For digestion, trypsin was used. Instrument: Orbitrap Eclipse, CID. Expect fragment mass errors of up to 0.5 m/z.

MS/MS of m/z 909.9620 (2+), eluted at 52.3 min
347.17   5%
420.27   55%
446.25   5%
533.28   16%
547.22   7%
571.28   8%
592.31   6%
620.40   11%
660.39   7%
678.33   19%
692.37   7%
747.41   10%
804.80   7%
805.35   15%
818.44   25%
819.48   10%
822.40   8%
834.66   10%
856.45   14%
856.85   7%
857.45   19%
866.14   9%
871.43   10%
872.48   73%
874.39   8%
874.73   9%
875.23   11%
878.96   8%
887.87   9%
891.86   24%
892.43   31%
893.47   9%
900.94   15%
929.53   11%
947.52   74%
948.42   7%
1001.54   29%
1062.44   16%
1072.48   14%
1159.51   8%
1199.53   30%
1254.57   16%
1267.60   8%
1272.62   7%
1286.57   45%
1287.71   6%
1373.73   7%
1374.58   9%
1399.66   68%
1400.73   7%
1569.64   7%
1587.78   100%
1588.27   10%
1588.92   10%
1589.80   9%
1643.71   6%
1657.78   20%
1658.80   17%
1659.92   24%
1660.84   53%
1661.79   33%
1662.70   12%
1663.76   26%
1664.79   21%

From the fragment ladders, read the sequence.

The 2+ precursor at m/z 909.9620 corresponds to a neutral mass of 1817.909 Da.

y series | from C-terminus | start H2O + H+ (19.018):
y 347.17: +328.15 = an unread stretch
y 446.25: +99.08 = V
y 547.22: +100.97 = T
y 660.39: +113.17 = L/I
y 747.41: +87.02 = S
y 818.44: +71.03 = A
y 947.52: +129.08 = E
y 1062.44: +114.92 = D
y 1199.53: +137.09 = H
y 1286.57: +87.04 = S
y 1399.66: +113.09 = L/I
The last y ion falls 419.26 short of MH+, which corresponds to D with the terminal +304.21

b ions, from the N-terminus, starting at a proton (1.007):
b1 420.27: +419.26 = D with the terminal +304.21
b2 533.28: +113.01 = L/I
b3 620.40: +87.12 = S
b5 872.48: +252.08 = a gap that may be D + H (this step gives no order)
b6 1001.54: +129.06 = E
b7 1072.48: +70.94 = A
b8 1159.51: +87.03 = S
b9 1272.62: +113.11 = L/I
b10 1373.73: +101.11 = T
b12 1587.78: +214.05 = a gap that may be D + V, or L/I + T (this step gives no order)
The gap from the last b ion to the whole peptide (MH+, less water) is 213.13, which corresponds to a gap that may be G + R, or N + V (this step gives no order)

The complement of y 347.17 lies 115.03 from b 1587.78: D

Together the steps give [TMTpro]-DLSHDEASLTVD(213.13 Da), with each open stretch written as its mass. L is written for L/I.

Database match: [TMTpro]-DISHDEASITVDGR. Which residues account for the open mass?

213.13 Da is GR, whose residues add up to 213.123.
The whole peptide comes to 1817.908 Da, against 1817.909 measured.

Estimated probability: 99%
Ions assigned:
347.17	y3 +DGR
446.25	y4 +V
547.22	y5 +T
660.39	y6 +I
747.41	y7 +S
818.44	y8 +A
947.52	y9 +E
1062.44	y10 +D
1199.53	y11 +H
1286.57	y12 +S
1399.66	y13 +I
420.27	b1 +[TMTpro]-D
533.28	b2 +I
620.40	b3 +S
872.48	b5 +HD
1001.54	b6 +E
1072.48	b7 +A
1159.51	b8 +S
1272.62	b9 +I
1373.73	b10 +T
1587.78	b12 +VD
929.53	y9-18
1254.57	b9-18
1569.64	b12-18
592.31	a3
900.94	parent-18^2+
819.48	y8 M+1
948.42	y9 M+1
1287.71	y12 M+1
1400.73	y13 M+1